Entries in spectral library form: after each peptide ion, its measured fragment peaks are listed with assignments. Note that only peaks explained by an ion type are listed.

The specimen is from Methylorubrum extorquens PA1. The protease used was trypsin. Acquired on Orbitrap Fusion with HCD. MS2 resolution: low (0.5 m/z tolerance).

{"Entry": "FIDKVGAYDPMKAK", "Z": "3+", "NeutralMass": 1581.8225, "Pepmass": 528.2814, "Mz": [120.25, 129.14, 136.21, 233.09, 261.22, 287.63, 345.28, 460.23, 504.40, 505.50, 574.36, 575.32, 604.47, 661.90, 689.38, 718.54, 731.53, 852.58, 923.65, 980.52, 981.51, 1009.57, 1079.50], "abundance": [73.8, 45.0, 50.7, 100.0, 15.0, 39.2, 11.5, 9.5, 9.1, 18.0, 79.3, 20.5, 10.5, 78.8, 27.4, 46.9, 16.4, 19.8, 12.8, 27.7, 17.4, 12.6, 16.6], "ann": ["immonium F", "y1-H2O", "immonium Y", "a2", "b2", "y5^2", "y6^2", "y4-NH3", "b4", "b9^2", "y5", "y5 isotope", "y11^2", "y12^2", "y6", "y13^2", "b7", "y7", "y8", "y9", "y9 isotope", "b9", "y10"]}
ID confidence: confident

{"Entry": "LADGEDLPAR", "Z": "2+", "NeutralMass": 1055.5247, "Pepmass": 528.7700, "Mz": [157.13, 175.11, 185.14, 272.14, 300.09, 343.19, 456.35, 457.40, 571.42, 757.33, 758.44, 872.45, 873.49, 943.52], "abundance": [100.0, 11.6, 76.9, 50.8, 9.4, 32.1, 68.3, 8.0, 40.9, 38.8, 22.0, 87.2, 19.9, 24.1], "ann": ["a2", "y1", "b2", "a3", "b3", "y3", "y4", "y4 isotope", "y5", "y7", "y7 isotope", "y8", "y8 isotope", "y9"]}
ID confidence: confident